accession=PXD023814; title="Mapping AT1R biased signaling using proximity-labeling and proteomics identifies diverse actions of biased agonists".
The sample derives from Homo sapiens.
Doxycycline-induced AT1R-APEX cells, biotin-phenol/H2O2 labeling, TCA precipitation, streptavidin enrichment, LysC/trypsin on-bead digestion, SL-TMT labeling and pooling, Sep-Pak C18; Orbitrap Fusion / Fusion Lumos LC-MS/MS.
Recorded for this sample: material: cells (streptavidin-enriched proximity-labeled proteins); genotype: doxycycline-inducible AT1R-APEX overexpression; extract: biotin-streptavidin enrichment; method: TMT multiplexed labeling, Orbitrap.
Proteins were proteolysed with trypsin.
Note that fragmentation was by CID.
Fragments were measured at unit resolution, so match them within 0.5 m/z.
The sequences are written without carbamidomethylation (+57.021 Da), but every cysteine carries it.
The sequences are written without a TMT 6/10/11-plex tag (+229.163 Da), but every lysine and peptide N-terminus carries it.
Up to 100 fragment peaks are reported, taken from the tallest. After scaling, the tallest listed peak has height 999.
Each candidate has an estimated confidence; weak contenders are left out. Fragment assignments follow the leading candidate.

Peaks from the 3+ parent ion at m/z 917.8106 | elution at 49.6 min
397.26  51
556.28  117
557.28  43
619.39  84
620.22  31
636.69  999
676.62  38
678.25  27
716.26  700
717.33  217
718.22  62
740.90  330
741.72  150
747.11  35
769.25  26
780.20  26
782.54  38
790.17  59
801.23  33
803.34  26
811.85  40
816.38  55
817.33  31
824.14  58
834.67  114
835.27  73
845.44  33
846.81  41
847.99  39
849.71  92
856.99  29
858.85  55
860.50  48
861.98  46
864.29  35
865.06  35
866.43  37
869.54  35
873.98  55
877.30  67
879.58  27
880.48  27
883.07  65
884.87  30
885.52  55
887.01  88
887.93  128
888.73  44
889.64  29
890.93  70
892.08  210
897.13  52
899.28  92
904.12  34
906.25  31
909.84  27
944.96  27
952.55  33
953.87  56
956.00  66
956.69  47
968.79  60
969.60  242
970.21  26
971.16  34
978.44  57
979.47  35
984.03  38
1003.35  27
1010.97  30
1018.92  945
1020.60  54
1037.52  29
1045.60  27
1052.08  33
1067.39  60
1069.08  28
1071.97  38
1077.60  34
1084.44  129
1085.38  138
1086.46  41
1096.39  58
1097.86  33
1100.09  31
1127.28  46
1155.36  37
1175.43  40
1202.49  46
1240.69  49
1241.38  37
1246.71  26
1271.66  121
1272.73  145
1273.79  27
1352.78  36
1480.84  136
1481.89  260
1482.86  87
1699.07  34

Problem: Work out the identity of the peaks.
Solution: 619.39 [y(5)]; 716.26 [y(6) +P]; 978.44 [y(8) +YV]; 1077.60 [y(9) +V]; 1271.66 [y(11) +PP]; 636.69 [y(11)²⁺]; 834.67 [y(15)²⁺]; 892.08 [y(16)²⁺ +D]; 969.60 [b(6)]; 1084.44 [b(7) +D]; 1480.84 [b(11)]; 740.90 [b(11)²⁺]; 887.93 [b(14)²⁺ +PPV]; 1018.92 [b(16)²⁺ +YV]; 620.22 [y(5)+i]; 717.33 [y(6)+i]; 979.47 [y(8)+i]

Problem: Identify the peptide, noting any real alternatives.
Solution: HELCLSDPGLEPPVYVPPPSYR, probability 99%

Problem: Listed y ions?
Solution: y5, y6, y8, y9, y11, y15 and y16.

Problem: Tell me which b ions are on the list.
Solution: b6, b7, b11, b14 and b16.

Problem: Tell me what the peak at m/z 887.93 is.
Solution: m/z 887.93 is due to b(14)²⁺, that is, the first 14 residues (HELCLSDPGLEPPV), charge 2+.